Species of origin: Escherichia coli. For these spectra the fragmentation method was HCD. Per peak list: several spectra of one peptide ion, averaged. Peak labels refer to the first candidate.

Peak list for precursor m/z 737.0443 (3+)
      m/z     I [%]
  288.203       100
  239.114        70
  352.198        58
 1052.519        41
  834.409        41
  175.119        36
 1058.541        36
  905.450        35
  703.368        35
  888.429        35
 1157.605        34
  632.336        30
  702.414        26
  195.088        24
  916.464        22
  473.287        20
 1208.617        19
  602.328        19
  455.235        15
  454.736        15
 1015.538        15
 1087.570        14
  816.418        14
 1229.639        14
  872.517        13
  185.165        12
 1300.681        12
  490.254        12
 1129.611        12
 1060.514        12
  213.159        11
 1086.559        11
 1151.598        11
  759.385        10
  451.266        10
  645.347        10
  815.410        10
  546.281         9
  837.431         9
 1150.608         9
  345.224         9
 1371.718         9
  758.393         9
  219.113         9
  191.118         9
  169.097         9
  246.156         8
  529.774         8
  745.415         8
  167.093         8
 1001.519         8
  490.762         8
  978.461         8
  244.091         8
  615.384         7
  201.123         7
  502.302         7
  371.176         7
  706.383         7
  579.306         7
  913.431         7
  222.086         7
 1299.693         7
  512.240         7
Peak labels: 175.119 = y1 +R; 288.203 = y2 +L; 345.224 = y3 +G; 473.287 = y4 +Q; 602.328 = y5 +E; 703.368 = y6 +T; 352.198 = y6++; 834.409 = y7 +M; 905.450 = y8 +A; 1052.519 = y9 +F; 1151.598 = y10 +V; 1208.617 = y11 +G; 546.281 = b5; 645.347 = b6 +V; 759.385 = b7 +N; 888.429 = b8 +E; 1001.519 = b9 +L; 1058.541 = b10 +G; 529.774 = b10++; 1157.605 = b11 +V; 579.306 = b11++; 816.418 = y7-H2O; 1129.611 = a11; 191.118 = FA-CO internal; 219.113 = FA internal; 244.091 = NE internal
Assignment: NRFGAVNELGVFAMTEQGLR
Assignment confidence: near certain
Competing matches: none found
Molecular formula: C96H153N29O29S
Theoretical neutral mass: 2208.1110 Da
From protein: DNA repair protein RadA (radA, P24554)
Species: Escherichia coli
Residues the ladder does not order: N1-A5